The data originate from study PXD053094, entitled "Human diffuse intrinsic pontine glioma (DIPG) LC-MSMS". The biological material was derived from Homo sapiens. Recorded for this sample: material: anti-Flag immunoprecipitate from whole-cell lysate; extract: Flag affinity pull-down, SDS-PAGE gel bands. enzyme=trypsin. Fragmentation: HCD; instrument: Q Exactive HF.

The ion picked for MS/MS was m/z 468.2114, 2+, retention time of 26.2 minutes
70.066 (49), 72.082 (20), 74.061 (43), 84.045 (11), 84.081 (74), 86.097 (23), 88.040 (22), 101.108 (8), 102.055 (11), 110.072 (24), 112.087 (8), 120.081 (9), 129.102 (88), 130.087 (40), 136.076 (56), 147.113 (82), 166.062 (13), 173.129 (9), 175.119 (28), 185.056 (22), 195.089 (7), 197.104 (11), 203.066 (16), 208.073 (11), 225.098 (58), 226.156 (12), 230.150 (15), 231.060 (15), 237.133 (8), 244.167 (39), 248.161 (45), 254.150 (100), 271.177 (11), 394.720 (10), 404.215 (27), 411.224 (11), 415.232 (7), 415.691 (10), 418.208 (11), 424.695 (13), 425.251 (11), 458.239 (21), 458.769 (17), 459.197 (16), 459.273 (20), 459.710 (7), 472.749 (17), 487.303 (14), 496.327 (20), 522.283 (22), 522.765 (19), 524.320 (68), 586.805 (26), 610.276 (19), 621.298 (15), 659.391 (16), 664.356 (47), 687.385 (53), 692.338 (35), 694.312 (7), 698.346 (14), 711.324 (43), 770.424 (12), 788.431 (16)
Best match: SHTC(pam)FNR
Confidence in the match: 0.40
Other possibilities: anything else [0.60]
Measured neutral mass: 934.408 Da
What each peak is: 175.119 = y1 | 610.276 = y4 | 711.324 = y5 | 424.695 = y6(2+) | 225.098 = b2 | 415.691 = y6-H2O(2+) | 197.104 = a2 | 74.061 = immonium T | 110.072 = immonium H | 112.087 = immonium R-NH3 | 120.081 = immonium F